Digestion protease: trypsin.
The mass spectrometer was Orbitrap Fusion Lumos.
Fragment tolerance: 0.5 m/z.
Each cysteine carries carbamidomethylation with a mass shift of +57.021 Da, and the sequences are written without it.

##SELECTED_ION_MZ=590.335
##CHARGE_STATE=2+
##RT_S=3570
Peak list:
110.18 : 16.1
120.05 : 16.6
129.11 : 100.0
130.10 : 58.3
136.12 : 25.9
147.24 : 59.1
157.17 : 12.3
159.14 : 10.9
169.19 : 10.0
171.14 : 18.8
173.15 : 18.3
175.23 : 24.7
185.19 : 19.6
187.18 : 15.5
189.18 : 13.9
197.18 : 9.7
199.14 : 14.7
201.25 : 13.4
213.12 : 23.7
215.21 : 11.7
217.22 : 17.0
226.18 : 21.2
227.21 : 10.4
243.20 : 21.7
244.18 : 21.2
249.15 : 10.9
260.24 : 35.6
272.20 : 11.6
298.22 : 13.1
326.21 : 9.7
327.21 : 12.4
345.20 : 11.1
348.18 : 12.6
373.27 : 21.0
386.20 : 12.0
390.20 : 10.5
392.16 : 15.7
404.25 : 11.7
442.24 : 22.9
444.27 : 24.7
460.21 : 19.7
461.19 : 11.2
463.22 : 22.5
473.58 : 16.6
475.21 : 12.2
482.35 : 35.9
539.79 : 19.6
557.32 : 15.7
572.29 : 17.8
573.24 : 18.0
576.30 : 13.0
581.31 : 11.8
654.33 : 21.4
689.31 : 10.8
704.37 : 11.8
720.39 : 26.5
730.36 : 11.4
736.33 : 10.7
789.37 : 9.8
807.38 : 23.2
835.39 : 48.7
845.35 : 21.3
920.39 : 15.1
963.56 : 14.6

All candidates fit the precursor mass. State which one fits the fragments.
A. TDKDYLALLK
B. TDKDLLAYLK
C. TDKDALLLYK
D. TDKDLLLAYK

Answer: A

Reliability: firm
Ions assigned: 129.11 = y1-H2O; 136.12 = imm(Y); 147.24 = y1; 199.14 = b2-H2O; 217.22 = b2; 243.20 = y2-NH3; 260.24 = y2; 327.21 = b3-H2O; 345.20 = b3; 373.27 = y3; 442.24 = b4-H2O; 444.27 = y4; 460.21 = b4; 482.35 = y8^2+; 539.79 = y9^2+; 557.32 = y5; 581.31 = precursor-H2O^2+; 720.39 = y6; 736.33 = b6; 789.37 = b7-H2O; 807.38 = b7; 835.39 = y7; 920.39 = b8; 963.56 = y8